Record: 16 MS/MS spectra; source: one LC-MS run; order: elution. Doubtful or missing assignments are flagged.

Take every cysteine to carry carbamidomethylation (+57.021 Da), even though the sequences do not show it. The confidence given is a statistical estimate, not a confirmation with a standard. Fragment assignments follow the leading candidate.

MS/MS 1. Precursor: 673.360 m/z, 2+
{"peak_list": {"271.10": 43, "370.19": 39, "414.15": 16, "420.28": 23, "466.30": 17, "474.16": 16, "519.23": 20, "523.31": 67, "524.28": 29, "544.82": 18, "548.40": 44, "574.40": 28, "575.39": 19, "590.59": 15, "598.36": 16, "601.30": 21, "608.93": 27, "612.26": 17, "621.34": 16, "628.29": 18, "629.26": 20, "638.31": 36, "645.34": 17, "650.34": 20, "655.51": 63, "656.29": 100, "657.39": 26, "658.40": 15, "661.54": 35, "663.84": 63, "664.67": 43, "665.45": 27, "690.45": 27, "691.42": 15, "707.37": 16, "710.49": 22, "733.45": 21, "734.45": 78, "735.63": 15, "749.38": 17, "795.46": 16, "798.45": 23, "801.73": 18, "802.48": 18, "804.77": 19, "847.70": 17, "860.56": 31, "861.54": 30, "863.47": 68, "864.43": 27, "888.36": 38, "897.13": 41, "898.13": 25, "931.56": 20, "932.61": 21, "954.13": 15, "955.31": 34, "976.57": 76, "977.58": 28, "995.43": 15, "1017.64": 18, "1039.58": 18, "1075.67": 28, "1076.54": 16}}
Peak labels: no ion series assigned
Assignment: no peptide assigned
Measured neutral mass: 1344.705 Da

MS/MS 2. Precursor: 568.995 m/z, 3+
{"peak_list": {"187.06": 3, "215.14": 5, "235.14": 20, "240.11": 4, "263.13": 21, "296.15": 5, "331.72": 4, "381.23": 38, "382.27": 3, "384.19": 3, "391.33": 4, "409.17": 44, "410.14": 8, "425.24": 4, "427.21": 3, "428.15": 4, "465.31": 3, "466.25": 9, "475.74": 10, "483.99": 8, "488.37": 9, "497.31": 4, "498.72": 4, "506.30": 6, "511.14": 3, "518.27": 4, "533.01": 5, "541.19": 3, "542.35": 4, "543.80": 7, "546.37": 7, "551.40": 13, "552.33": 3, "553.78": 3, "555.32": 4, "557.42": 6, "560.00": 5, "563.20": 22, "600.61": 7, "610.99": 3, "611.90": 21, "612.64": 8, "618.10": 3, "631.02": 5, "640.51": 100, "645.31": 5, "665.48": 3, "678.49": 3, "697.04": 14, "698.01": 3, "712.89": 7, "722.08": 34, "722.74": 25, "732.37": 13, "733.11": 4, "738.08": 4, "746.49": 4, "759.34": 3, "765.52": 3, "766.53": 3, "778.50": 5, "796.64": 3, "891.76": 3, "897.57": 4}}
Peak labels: [(546.37, "y5"), (645.31, "y6"), (543.80, "y11^2+"), (678.49, "y14^2+"), (722.08, "y15^2+"), (263.13, "b2"), (506.30, "b5"), (488.37, "b5-H2O"), (235.14, "a2"), (563.20, "parent-H2O^3+")]
Assignment: VYSGVLKAGGQVLNATK
Estimated confidence: 50%
Measured neutral mass: 1703.963 Da

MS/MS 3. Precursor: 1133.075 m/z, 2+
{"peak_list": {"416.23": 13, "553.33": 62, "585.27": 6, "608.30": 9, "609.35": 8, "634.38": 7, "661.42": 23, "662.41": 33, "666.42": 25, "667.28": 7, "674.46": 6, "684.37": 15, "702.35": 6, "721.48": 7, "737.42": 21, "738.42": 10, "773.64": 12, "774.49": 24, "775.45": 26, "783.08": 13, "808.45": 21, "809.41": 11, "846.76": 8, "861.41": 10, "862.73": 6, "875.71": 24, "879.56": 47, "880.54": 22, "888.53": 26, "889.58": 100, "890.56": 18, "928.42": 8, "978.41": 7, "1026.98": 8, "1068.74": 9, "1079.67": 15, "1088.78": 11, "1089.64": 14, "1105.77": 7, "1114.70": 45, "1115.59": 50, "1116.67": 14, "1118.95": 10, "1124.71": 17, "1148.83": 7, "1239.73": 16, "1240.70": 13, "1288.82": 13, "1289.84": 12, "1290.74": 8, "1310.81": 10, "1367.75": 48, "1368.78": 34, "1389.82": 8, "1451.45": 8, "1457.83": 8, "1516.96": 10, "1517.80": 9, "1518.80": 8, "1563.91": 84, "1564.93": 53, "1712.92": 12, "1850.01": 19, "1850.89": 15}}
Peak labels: no ion series assigned
Assignment: unknown
Measured neutral mass: 2264.135 Da

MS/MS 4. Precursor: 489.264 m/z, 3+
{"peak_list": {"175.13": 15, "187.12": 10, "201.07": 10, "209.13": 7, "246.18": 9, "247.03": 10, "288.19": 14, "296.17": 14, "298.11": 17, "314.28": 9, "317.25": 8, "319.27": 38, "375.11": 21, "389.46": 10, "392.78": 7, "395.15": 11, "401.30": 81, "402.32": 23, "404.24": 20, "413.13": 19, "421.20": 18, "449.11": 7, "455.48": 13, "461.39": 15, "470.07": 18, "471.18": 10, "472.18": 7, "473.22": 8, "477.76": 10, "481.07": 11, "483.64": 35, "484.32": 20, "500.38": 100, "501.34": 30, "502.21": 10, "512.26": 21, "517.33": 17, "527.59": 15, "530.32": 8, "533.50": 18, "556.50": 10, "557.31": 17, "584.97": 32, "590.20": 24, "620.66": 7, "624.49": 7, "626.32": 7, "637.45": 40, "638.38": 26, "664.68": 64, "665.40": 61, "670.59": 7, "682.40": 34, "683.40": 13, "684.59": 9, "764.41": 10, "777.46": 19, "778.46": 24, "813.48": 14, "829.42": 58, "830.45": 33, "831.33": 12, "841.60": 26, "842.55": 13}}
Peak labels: no ion series assigned
Assignment: unidentified
Measured neutral mass: 1464.770 Da

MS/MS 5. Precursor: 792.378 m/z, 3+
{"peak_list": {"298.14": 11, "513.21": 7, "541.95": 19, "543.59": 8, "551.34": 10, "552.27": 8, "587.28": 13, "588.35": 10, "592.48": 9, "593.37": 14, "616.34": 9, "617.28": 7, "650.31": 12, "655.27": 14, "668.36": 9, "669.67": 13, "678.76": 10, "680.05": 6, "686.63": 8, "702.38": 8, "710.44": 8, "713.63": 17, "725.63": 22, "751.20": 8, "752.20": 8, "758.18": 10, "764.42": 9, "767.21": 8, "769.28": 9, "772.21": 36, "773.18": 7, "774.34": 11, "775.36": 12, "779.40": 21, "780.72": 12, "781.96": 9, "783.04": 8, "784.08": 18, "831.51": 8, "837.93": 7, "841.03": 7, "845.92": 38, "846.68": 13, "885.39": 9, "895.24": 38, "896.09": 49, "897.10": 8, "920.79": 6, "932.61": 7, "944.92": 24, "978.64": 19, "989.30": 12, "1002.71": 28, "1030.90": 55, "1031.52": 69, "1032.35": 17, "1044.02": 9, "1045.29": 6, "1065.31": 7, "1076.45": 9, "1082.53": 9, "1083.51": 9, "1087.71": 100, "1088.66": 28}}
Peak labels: [(669.67, "y11^2+"), (713.63, "y12^2+"), (895.24, "y15^2+"), (1030.90, "y18^2+"), (587.28, "b6"), (298.14, "b3-H2O"), (932.61, "b9-H2O"), (668.36, "b7-H2O or y17^3+")]
Assignment: TTIGDVVTYSACYDACGRPIR
Estimated confidence: 80%
Measured neutral mass: 2374.112 Da

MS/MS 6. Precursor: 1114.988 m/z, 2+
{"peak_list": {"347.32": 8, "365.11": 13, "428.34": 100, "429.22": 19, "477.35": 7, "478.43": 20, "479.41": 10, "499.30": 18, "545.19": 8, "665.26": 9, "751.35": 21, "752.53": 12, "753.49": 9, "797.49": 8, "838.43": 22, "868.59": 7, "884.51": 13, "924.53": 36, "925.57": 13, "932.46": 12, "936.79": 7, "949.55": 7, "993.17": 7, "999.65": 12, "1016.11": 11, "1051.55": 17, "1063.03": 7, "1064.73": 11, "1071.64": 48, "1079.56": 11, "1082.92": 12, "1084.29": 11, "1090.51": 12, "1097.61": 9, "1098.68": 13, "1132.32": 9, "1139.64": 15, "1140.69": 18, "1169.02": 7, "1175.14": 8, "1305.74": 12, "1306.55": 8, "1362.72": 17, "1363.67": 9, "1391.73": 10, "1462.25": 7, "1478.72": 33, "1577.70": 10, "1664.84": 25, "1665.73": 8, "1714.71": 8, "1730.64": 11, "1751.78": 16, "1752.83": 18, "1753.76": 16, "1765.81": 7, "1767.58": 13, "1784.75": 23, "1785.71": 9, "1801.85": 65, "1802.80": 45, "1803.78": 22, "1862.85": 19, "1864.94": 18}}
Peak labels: no ion series assigned
Assignment: no confident match
Measured neutral mass: 2227.961 Da

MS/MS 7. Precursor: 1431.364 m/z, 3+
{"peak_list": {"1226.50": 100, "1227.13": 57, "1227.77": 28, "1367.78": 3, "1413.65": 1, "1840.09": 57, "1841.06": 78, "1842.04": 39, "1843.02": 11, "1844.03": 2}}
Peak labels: no ion series assigned
Assignment: none found
Measured neutral mass: 4291.070 Da

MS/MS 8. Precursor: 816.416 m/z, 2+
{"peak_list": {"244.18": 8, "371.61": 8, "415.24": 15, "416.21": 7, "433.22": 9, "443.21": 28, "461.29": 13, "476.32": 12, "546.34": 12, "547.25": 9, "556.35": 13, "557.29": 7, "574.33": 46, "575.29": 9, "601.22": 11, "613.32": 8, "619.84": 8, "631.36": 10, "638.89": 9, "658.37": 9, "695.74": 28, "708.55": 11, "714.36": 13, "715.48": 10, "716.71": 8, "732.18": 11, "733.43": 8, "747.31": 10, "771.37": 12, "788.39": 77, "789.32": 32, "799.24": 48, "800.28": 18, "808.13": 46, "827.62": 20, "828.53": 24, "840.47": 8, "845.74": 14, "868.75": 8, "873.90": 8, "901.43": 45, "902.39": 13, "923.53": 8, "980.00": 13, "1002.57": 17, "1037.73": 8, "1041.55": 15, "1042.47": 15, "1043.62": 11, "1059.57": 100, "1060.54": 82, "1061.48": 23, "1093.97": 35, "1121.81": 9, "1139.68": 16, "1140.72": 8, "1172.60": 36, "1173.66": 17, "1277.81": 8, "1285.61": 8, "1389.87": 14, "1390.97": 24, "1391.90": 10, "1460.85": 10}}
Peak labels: no ion series assigned
Assignment: no peptide assigned
Measured neutral mass: 1630.817 Da

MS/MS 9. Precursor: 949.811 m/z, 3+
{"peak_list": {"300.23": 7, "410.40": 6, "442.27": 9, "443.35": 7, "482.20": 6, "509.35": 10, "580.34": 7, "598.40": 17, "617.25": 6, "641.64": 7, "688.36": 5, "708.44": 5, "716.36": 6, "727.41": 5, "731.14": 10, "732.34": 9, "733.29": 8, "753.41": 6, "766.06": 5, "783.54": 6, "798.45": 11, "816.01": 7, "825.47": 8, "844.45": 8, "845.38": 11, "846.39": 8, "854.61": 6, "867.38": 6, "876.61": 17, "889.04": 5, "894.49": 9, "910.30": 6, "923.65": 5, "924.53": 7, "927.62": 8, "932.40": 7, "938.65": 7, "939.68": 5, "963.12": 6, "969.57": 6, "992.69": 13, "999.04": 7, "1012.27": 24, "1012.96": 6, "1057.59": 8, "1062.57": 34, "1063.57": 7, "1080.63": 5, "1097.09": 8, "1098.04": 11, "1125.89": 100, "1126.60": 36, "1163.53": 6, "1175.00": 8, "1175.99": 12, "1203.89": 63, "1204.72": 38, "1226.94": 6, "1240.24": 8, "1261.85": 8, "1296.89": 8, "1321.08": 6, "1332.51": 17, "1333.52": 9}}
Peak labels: [(1012.27, "y16^2+"), (1097.09, "y18^2+"), (1125.89, "y19^2+"), (1203.89, "y21^2+"), (1296.89, "y23^2+"), (1332.51, "y24^2+"), (442.27, "b5"), (598.40, "b7"), (825.47, "b10"), (924.53, "b11"), (783.54, "b16^2+"), (580.34, "b7-H2O")]
Assignment: ALADAGVGAVVMYSLFEEQVRHEEAR
Estimated confidence: 90%
Matched intensity: 37%
From protein: Dihydroorotate dehydrogenase 2 (H641_03812, U1FC64)
Species: Cutibacterium granulosum
Measured neutral mass: 2846.411 Da

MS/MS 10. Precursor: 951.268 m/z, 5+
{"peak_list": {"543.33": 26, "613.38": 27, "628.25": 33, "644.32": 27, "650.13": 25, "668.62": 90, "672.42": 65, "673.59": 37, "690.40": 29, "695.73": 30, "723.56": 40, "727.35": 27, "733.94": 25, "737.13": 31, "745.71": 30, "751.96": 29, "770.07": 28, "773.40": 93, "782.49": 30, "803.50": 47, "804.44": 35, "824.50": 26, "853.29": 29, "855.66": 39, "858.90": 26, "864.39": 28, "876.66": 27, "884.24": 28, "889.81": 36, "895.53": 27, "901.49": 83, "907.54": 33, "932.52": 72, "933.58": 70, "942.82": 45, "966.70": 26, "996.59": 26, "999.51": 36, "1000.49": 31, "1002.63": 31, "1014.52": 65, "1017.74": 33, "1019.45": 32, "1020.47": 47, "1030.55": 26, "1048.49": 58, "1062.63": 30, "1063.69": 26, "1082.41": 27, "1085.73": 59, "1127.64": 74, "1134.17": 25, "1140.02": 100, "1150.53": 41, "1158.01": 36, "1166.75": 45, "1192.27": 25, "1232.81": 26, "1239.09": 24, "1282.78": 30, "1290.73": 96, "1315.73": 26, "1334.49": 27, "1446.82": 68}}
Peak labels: no ion series assigned
Assignment: not identified
Measured neutral mass: 4751.304 Da

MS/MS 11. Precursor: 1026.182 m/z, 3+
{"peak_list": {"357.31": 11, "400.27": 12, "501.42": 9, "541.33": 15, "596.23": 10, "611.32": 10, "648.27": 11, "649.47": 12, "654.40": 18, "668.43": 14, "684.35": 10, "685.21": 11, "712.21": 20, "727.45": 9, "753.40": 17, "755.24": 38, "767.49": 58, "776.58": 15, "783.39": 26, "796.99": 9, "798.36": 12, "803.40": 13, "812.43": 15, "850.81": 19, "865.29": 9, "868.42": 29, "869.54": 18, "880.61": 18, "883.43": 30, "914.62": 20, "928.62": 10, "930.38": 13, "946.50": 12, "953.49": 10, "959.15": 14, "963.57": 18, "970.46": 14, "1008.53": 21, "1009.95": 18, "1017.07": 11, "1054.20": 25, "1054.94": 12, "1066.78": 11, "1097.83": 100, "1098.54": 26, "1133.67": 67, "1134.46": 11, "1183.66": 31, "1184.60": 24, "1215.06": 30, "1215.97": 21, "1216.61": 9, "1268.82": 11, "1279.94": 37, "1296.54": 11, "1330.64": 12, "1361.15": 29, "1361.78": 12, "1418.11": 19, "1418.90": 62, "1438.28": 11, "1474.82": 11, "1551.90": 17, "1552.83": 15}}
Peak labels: [(1008.53, "y10"), (755.24, "y16^2+"), (1054.20, "y22^2+"), (1097.83, "y23^2+"), (1215.06, "y25^2+"), (1361.15, "y27^2+"), (1418.11, "y28^2+"), (649.47, "b5"), (812.43, "b6"), (883.43, "b7"), (970.46, "b8"), (865.29, "b7-H2O"), (953.49, "b8-NH3"), (357.31, "b3 or y3-H2O")]
Assignment: LQDYEYASADDLIAAGAEATHGGLVVALDK
Estimated confidence: 60%
Measured neutral mass: 3075.524 Da

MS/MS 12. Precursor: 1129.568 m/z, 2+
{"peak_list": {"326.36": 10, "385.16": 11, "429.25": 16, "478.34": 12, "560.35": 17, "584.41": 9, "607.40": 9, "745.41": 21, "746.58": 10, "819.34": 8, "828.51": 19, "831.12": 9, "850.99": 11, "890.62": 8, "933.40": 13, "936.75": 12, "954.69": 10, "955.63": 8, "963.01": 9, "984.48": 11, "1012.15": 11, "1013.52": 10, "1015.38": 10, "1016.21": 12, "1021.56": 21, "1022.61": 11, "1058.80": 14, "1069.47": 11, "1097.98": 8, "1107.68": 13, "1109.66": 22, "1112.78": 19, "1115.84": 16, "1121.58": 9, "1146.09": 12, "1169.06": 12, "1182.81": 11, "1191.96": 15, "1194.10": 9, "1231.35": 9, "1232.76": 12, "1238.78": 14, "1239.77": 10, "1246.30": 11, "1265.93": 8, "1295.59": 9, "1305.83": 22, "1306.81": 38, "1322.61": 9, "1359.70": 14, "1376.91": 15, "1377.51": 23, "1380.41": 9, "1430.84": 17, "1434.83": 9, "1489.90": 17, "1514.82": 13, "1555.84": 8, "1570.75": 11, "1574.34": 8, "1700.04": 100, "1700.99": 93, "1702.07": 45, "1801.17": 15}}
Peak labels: no ion series assigned
Assignment: unknown
Measured neutral mass: 2257.121 Da

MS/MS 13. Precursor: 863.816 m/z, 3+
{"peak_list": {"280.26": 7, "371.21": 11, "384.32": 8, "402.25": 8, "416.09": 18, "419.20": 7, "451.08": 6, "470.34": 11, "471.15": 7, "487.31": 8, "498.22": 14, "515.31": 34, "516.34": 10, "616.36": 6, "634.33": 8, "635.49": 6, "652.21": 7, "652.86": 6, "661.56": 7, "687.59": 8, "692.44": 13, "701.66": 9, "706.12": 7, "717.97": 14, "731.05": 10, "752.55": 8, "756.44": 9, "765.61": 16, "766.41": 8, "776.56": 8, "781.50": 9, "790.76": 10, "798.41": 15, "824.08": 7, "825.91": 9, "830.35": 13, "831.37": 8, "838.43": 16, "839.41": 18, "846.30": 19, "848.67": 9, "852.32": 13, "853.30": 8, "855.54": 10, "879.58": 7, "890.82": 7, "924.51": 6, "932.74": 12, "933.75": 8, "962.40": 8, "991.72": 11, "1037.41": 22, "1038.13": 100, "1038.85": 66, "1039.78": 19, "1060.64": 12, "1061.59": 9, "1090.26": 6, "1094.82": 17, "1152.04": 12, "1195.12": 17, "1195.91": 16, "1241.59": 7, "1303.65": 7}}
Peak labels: no ion series assigned
Assignment: no reliable match
Measured neutral mass: 2588.426 Da

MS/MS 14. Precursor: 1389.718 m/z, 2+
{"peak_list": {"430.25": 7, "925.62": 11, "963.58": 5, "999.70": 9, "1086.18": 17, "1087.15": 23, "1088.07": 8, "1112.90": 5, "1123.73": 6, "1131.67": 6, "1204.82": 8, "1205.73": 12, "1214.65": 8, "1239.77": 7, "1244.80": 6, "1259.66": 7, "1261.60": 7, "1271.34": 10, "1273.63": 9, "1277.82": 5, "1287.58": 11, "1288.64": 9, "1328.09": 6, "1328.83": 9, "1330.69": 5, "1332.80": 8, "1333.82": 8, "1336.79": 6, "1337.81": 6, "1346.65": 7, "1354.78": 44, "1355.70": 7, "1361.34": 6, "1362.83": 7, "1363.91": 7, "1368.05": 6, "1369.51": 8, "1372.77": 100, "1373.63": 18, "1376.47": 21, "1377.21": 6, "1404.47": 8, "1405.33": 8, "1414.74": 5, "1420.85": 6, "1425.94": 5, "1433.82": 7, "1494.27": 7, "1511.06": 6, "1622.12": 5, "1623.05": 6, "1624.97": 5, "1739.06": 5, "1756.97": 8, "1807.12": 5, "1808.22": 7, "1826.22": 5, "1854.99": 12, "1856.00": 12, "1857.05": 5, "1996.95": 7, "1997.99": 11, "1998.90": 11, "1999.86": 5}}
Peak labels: no ion series assigned
Assignment: not identified
Measured neutral mass: 2777.421 Da

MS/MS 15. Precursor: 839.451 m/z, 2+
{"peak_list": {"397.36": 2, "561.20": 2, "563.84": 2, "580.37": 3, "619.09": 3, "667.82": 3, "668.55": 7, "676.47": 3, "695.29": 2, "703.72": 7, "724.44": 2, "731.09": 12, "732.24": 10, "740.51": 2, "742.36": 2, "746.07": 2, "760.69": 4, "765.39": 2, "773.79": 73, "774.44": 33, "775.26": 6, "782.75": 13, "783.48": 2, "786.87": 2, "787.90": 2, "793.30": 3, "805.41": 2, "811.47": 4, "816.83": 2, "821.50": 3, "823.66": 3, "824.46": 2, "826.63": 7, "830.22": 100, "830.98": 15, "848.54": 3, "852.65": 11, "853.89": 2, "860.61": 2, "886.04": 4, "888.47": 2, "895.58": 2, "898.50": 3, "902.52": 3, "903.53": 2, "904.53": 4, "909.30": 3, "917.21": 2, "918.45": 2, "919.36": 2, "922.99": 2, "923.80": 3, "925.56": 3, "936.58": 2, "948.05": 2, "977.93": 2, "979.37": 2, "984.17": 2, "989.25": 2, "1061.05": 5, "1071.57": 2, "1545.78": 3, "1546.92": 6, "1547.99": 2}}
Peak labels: no ion series assigned
Assignment: no reliable match
Measured neutral mass: 1676.887 Da

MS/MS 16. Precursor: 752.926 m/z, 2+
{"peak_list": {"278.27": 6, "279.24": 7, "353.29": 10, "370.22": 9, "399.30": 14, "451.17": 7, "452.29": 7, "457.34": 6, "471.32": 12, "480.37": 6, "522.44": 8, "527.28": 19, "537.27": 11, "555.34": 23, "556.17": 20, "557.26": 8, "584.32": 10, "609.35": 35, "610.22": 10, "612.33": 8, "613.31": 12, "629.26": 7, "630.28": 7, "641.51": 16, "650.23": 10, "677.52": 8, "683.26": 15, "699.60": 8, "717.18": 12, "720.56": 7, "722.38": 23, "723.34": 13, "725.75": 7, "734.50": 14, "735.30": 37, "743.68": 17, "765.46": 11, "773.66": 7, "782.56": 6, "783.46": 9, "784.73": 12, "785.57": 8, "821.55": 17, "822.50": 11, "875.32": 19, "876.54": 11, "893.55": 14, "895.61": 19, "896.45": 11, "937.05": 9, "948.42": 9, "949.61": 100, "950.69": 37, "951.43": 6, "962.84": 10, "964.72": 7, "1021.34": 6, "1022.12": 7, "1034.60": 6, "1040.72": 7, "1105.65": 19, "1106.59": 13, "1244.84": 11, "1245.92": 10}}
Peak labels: no ion series assigned
Assignment: none found
Measured neutral mass: 1503.837 Da

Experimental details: Species of origin: Cutibacterium granulosum DSM 20700. Digested with trypsin. Which instrument and fragmentation? Orbitrap Fusion Lumos and CID. Expect fragment mass errors of up to 0.5 m/z.